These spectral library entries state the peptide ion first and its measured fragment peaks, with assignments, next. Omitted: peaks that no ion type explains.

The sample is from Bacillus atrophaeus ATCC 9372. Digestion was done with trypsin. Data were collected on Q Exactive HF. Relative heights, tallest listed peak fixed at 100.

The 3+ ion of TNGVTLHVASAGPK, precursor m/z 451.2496
110.072 58 immonium H
129.066 27 int(AG)
129.102 53 y1-H2O
130.086 9 y1-NH3
147.113 12 y1
157.097 15 int(GV)
172.071 14 int(NG)
188.102 11 a2
199.071 11 b2-NH3
201.123 6 int(VT)
216.097 21 b2
226.118 16 int(AGP)
237.133 10 int(HV)
240.133 17 int(GVT-H2O)
244.165 16 y2
251.149 9 int(LH)
258.144 23 int(GVT)
273.118 8 b3
301.187 18 y3
352.196 15 int(TLH)
355.162 12 b4-NH3
372.226 13 y4
383.714 100 y8²⁺
440.254 11 y9²⁺
459.256 22 y5
490.780 42 y10²⁺
530.293 66 y6
568.826 29 y12²⁺
629.361 83 y7
766.420 82 y8
879.503 18 y9
980.546 16 y10
Posterior probability: 0.99

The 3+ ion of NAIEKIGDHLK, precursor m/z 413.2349
86.097 100 immonium L/I
87.056 14 a1
88.039 9 immonium D
102.055 9 immonium E
110.071 8 immonium H
129.102 61 y1-H2O
130.086 19 y1-NH3
147.112 37 y1
158.092 34 a2
169.061 6 b2-NH3
186.087 12 b2
260.195 10 y2
299.169 6 b3
397.251 15 y3
405.744 10 y7²⁺
423.195 10 int(IGDH)
461.258 21 y8-H2O²⁺
526.807 9 y9²⁺
562.324 6 y10²⁺
569.304 23 y5
682.382 27 y6
810.486 8 y7
939.517 8 y8
Posterior probability: 0.99

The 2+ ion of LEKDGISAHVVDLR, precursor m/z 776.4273
175.119 19 y1
288.202 100 y2
486.254 15 b4
655.365 29 y12²⁺
656.350 15 b6
738.424 22 y6
767.916 16 precursor-NH3²⁺
809.456 17 y7
896.487 42 y8
1066.602 17 y10
1181.630 27 y11
1264.650 19 b12
Posterior probability: 0.99